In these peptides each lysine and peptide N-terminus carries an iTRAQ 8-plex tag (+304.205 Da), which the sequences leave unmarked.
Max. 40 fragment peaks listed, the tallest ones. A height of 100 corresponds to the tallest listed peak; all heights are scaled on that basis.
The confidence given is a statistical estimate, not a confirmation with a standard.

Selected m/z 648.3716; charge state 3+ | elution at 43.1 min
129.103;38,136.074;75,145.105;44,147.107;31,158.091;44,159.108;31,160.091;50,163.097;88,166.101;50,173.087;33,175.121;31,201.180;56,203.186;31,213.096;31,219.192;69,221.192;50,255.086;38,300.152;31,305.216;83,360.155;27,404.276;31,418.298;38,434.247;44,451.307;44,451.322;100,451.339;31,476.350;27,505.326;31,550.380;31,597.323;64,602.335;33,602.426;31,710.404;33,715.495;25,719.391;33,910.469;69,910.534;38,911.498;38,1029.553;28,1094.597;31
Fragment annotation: y1 = 451.322 | y2 = 550.380 | b1 = 434.247 | b2 = 597.323 | b3 = 710.404 | b5 = 910.469 | b7 = 1094.597 | int(AVE) = 300.152 | imm Y = 136.074
Peptide call: EYLAEIAVEAVK (strong, 90%)
Elemental formula: C75[13C]14H147N19[15N]2O26; Bonds covered: 7 of 11; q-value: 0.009; Measured neutral mass: 1942.093 Da; Stretches of unproven order: A4-E5, I6-A7, V8-A10

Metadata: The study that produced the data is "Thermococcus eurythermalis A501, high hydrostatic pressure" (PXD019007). Organism(s): Thermococcus eurythermalis. Conditions of this sample: strain: A501; material: cells; medium: Thermococcales rich medium; genome: CP008887-CP008888. The proteins had been digested by trypsin. The mass spectrometer was TripleTOF 5600.